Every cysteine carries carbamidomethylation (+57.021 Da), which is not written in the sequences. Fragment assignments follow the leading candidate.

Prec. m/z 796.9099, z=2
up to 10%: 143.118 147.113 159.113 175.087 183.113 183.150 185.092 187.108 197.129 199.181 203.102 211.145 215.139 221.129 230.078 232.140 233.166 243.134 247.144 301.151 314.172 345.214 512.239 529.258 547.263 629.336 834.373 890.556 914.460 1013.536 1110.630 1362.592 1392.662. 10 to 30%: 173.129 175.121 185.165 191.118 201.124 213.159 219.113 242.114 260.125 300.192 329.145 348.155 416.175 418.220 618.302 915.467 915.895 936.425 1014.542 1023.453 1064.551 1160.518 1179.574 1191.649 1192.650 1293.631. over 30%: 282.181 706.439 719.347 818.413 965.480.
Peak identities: 159.113 int SV-CO, 173.129 a2, 175.121 y1, 183.113 b2-H2O, 187.108 int SV, 201.124 b2, 230.078 int ND, 232.140 y2, 247.144 int VF, 282.181 b3-H2O, 300.192 b3, 301.151 int SVN, 329.145 int VND, 416.175 int SVND, 418.220 y3, 512.239 b5-NH3, 529.258 b5, 547.263 y4, 618.302 y5, 719.347 y6, 818.413 y7, 965.480 y8, 1064.551 y9, 1179.574 y10, 1293.631 y11
Best candidate: LSVNDVFVTAEWGR - almost certain, 99%
Mods: none
Calculated monoisotopic mass: 1591.7995 Da
Precursor error: +3.6 ppm
Intensity explained: 49%
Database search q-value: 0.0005
Source protein: Peroxiredoxin-5 (Prdx5, A0A0G2JSS8)
Residues: 141-154
Measured neutral mass: 1591.805 Da
Termini: one end was not made by the enzyme
Residues whose order the peaks leave open: L1-S2

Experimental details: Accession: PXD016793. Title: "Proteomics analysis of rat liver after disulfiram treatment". Species: Rattus norvegicus. For digestion, trypsin was used. Instrument used: Q Exactive. Fragmentation used: HCD.